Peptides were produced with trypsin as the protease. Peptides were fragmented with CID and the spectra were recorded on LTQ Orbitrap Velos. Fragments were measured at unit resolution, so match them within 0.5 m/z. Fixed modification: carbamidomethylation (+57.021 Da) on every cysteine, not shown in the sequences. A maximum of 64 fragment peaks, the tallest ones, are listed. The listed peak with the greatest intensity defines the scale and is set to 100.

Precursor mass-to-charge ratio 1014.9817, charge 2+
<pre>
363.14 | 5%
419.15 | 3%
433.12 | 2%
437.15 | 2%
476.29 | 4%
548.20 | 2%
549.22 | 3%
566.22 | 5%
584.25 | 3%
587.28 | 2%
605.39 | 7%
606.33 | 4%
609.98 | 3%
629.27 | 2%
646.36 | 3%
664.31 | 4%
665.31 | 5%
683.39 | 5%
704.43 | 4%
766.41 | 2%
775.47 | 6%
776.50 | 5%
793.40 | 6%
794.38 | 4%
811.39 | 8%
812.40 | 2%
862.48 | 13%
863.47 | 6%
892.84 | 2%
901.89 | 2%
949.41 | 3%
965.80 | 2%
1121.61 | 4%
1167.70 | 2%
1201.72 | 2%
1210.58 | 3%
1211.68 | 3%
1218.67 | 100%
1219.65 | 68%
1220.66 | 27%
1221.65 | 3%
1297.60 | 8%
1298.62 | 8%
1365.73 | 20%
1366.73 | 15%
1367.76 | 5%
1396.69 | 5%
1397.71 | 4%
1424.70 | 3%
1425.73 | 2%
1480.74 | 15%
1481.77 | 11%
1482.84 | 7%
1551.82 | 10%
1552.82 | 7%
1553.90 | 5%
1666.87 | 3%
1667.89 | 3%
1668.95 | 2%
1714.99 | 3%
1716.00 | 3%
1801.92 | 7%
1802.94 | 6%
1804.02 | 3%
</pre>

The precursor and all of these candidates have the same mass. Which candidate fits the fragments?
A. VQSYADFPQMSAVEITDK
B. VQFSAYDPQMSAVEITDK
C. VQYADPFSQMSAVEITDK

Candidate A, VQSYADFPQMSAVEITDK. A count of matched b and y ions gives 25 for A, 17 for B and 14 for C.

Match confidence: 0.99
Peaks accounted for: 363.14 is y3, 476.29 is y4, 549.22 is b5, 587.28 is y5-H2O, 605.39 is y5, 609.98 is y11++, 646.36 is b6-H2O, 664.31 is b6, 683.39 is y12++, 704.43 is y6, 775.47 is y7, 793.40 is b7-H2O, 811.39 is b7, 812.40 is b7 13C, 862.48 is y8, 863.47 is y8 13C, 1121.61 is y10, 1167.70 is b10, 1201.72 is y11-NH3, 1218.67 is y11, 1219.65 is y11 13C, 1297.60 is a12, 1365.73 is y12, 1366.73 is y12 13C, 1396.69 is a13, 1424.70 is b13, 1425.73 is b13 13C, 1480.74 is y13, 1481.77 is y13 13C, 1551.82 is y14, 1552.82 is y14 13C, 1666.87 is b15, 1667.89 is b15 13C, 1714.99 is y15, 1716.00 is y15 13C, 1801.92 is y16, 1802.94 is y16 13C